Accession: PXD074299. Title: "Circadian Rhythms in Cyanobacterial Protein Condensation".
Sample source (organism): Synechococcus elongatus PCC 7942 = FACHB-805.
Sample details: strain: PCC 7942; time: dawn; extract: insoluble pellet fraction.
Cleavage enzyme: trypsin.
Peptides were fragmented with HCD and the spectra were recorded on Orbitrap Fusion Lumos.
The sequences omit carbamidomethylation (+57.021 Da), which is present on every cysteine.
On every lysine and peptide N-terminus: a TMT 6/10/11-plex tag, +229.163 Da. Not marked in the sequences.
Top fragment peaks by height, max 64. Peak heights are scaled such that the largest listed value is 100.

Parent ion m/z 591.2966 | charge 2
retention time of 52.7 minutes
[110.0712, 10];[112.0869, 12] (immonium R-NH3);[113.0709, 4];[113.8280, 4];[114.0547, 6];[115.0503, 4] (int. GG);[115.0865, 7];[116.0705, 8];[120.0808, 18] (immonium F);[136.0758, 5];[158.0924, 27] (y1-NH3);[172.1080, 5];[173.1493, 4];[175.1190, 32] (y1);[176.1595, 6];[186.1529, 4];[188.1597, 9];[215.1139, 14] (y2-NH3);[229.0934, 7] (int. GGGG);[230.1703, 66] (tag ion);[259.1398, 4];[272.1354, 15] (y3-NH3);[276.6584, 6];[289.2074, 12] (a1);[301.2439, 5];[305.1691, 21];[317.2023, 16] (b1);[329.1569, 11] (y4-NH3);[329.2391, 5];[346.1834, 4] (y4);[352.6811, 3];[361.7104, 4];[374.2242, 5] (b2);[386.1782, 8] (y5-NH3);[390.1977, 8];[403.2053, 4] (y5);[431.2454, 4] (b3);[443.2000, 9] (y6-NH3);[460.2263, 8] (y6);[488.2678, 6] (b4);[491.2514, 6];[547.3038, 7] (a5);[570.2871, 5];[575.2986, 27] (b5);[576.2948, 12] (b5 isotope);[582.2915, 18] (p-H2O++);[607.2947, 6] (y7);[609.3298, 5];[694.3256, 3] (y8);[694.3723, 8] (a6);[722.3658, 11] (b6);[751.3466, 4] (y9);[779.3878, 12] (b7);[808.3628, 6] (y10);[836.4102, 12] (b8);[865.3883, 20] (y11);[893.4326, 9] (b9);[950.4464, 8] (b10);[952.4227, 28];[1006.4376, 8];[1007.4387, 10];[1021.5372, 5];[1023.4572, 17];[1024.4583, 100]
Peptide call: SGGGSFGGGGGR
How sure: firm
Other contenders: none
Mods: only the fixed ones
Formula: C45[13C]4H77N16[15N]O17
Error: -0.1 ppm
Matched intensity: 59%
Bond coverage: 11 of 11
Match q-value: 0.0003
Stretches of unproven order: none